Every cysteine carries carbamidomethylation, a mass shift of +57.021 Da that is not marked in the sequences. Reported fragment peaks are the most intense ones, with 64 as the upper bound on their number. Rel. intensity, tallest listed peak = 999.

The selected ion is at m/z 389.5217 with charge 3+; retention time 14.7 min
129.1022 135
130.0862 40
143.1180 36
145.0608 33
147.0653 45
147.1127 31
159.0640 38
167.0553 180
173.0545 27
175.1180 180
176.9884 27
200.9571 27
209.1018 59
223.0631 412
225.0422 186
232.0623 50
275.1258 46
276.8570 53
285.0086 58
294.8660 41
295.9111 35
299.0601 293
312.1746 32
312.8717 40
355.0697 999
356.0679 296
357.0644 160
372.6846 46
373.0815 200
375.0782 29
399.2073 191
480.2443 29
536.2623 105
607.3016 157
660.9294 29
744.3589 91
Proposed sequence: DGLHHAHSHR
Probability: 99%
Competing matches: n/a
Modifications: none
Chemical formula: C48H71N21O14
Calculated monoisotopic mass: 1165.5489 Da
Cleavages seen: 7 of 9
Protein: Histidine-rich calcium binding protein (Hrc, Q80W59)
Location: 203-212
Neutral mass: 1165.543 Da
Order not fixed by the main ion series: D1-G2, L3-H4
Annotation:
mz,ion
175.1180,y1
312.1746,y2
399.2073,y3
536.2623,y4
607.3016,y5
744.3589,y6
372.6846,y6++
173.0545,b2
145.0608,a2

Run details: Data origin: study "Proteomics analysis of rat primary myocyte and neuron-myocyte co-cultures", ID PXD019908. The origin of the sample is Rattus norvegicus. The study asks how sympathetic neurons affect cardiomyocyte network dynamics and conduction, using neonatal rat cardiomyocyte monocultures and sympathetic stellate neuron–cardiomyocyte co-cultures. Label-free proteomics compared co-cultures with myocyte monocultures. Only the co-culture runs are in this set. Digested with trypsin. MS/MS acquired on Q Exactive.